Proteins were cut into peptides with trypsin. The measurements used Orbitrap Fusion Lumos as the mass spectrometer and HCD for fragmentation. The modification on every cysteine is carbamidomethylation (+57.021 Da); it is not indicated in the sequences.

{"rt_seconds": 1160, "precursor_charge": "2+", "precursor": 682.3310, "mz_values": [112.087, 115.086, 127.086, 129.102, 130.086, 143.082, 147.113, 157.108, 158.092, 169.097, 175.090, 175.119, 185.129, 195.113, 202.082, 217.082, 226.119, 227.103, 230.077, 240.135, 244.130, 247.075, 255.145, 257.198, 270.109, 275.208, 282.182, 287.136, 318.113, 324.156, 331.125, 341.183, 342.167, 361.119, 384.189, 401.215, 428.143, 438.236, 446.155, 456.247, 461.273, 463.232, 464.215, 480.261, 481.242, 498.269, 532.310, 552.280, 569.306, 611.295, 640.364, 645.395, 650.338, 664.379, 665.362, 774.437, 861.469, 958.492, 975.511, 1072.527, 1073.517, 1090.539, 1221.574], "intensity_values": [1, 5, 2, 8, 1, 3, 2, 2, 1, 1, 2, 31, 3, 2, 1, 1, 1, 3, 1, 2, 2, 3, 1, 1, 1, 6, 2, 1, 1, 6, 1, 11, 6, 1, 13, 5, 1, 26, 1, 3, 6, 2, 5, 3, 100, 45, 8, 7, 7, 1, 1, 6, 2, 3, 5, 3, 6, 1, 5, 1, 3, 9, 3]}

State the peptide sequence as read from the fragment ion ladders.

With a charge of 2+, the precursor at m/z 682.3310 amounts to 1362.647 Da as a neutral molecule.

y series, read from the C-terminus, starting from water plus a proton (19.018):
y1 147.113: +128.095 = K
y2 275.208: +128.095 = K
y ion 461.273: +186.065 = a gap that may be W, or A + D, or E + G (this step gives no order)
y ion 532.310: +71.037 = A
y ion 645.395: +113.085 = L/I
y ion 774.437: +129.042 = E
y ion 861.469: +87.032 = S
y ion 975.511: +114.042 = N
y ion 1090.539: +115.028 = D
y ion 1221.574: +131.035 = M
What is left from the last y ion to MH+: 142.08 = maybe A + A

Together the steps give <142.08>MDNSELA<186.065>KK, with each open stretch written as its mass. Any L could be I.

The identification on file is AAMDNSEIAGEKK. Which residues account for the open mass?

142.08 = AA (calculated 142.074)
186.065 = GE (calculated 186.064)
Total: 1362.645 Da calculated, 1362.647 Da from the precursor.

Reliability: 99%
Ions assigned: 147.11 -> y_1, 275.21 -> y_2, 461.27 -> y_4, 532.31 -> y_5, 645.40 -> y_6, 774.44 -> y_7, 861.47 -> y_8, 975.51 -> y_9, 1090.54 -> y_10, 1221.57 -> y_11, 611.30 -> y_11++, 143.08 -> b_2, 129.10 -> y_1-H2O, 130.09 -> y_1-NH3, 257.20 -> y_2-H2O, 958.49 -> y_9-NH3, 1072.53 -> y_10-H2O, 1073.52 -> y_10-NH3, 115.09 -> a_2